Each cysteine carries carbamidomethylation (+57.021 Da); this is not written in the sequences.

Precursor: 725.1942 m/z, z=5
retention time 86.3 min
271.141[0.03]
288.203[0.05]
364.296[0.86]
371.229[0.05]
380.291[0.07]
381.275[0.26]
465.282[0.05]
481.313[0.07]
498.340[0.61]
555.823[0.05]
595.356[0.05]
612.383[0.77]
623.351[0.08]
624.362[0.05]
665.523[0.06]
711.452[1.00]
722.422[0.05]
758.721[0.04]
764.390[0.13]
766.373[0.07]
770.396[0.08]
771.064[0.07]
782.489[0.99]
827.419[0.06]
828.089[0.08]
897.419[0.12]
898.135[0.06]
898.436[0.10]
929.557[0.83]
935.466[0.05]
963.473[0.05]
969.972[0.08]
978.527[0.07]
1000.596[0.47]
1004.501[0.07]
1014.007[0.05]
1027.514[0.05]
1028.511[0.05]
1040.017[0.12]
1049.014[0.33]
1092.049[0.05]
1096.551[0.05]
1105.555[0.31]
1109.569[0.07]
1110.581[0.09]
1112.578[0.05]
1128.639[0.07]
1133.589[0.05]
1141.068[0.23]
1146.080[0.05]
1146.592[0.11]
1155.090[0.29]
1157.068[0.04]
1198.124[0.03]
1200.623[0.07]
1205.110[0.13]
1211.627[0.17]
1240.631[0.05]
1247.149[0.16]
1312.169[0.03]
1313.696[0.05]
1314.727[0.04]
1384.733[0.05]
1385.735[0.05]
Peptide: VIGTLEEVHMPQNGINHPGITALAQAFAVNPLLR at M+1
Confidence: 90%
Mods: none
Chemical formula: C162H262N46O46S
Calculated monoisotopic mass: 3619.9297 Da
Intensity explained: 59%
Bonds covered: 14 of 33
Protein match: Ran GTPase-activating protein 1 (RANGAP1, P46060)
Protein's organism: Homo sapiens
Order not shown by the fragments: V1-T4, L5-H9, P11-H17, P18-A22, P31-L32, L33-R34
Labelled peaks:
- 271.141: int. AQA
- 288.203: y2
- 371.229: b4
- 465.282: y8²⁺
- 481.313: y4-NH3
- 498.340: y4
- 612.383: y5
- 711.452: y6
- 770.396: b22³⁺
- 782.489: y7
- 898.135: b26³⁺
- 929.557: y8
- 935.466: b17²⁺
- 978.527: b9
- 1000.596: y9
- 1109.569: b10
- 1110.581: b10 isotope
- 1146.080: b22-H2O²⁺
- 1146.592: b22-H2O²⁺ isotope
- 1155.090: b22²⁺
- 1211.627: b23²⁺
- 1247.149: b24²⁺
- 1313.696: y25-NH3²⁺

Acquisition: Organism of origin: Homo sapiens. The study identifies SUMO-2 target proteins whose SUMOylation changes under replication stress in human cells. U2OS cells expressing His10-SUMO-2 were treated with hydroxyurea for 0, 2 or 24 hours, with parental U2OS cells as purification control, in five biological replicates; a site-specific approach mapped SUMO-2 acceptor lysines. Sample details: strain: U2OS; treatment: untreated; time: 0 h; extract: His10-SUMO-2 conjugate purification (denaturing). Digestion was done with trypsin. Dissociation method: HCD.